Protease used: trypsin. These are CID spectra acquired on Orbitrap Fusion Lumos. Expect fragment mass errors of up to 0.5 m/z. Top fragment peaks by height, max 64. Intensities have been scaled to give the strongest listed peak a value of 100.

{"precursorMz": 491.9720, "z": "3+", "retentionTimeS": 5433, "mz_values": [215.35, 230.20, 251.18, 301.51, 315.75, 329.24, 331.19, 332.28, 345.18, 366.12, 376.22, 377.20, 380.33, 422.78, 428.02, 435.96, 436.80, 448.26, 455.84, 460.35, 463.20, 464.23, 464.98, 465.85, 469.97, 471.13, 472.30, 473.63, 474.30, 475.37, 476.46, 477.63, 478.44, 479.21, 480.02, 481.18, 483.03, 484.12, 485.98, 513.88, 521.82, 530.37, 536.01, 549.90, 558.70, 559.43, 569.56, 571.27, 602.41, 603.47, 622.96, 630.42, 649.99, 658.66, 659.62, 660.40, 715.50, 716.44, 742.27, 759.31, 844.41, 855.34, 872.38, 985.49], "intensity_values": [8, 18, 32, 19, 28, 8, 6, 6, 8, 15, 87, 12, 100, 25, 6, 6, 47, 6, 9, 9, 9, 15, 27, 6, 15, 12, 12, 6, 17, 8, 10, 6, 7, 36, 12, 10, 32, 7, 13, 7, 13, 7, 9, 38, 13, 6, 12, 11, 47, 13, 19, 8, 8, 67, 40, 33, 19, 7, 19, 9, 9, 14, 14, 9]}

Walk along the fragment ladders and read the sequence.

Precursor: m/z 491.9720; charge: 3+; neutral mass: 1472.894 Da.

y ladder (C-terminus first), start = water + proton (19.018):
y1 376.22: +357.20 = K(+229.16)
y3 602.41: +226.19 = possibly E + P, or L/I + L/I
y4 715.50: +113.09 = L/I
y5 844.41: +128.91 = E
Taking the last y ion from MH+ leaves 629.49 = a gap (residues unknown)

b series, N-terminal end first, starting from the mass of a proton (1.007):
b ion 630.42: +629.41 = a gap (residues unknown)
b ion 759.31: +128.89 = E
b ion 872.38: +113.07 = L/I
b ion 985.49: +113.11 = L/I
From the final b ion to the whole peptide (MH+ minus water): 470.40 = possibly K(+229.16) + L/I

Across the two ladders, b 985.49 to the complement of y 376.22: 113.20 = L/I

Result: {629.41}ELLLK[TMT6plex], incomplete where a mass is shown. Leu and Ile weigh the same, so both are written L.

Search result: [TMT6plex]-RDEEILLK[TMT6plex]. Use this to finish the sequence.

[TMT6plex]-RDE weighs 629.334, for the gap of 629.41.
Total: 1472.897 Da calculated, 1472.894 Da from the precursor.

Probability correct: 0.99
Interpreted peaks: 251.18 b2^2+, 315.75 b3^2+, 376.22 y1, 377.20 y1 M+1, 380.33 b4^2+, 422.78 y5^2+, 436.80 b5^2+, 478.44 y6-H2O^2+, 485.98 precursor-H2O^3+, 549.90 b7^2+, 602.41 y3, 603.47 y3 M+1, 630.42 b3, 715.50 y4, 716.44 y4 M+1, 759.31 b4, 844.41 y5, 872.38 b5, 985.49 b6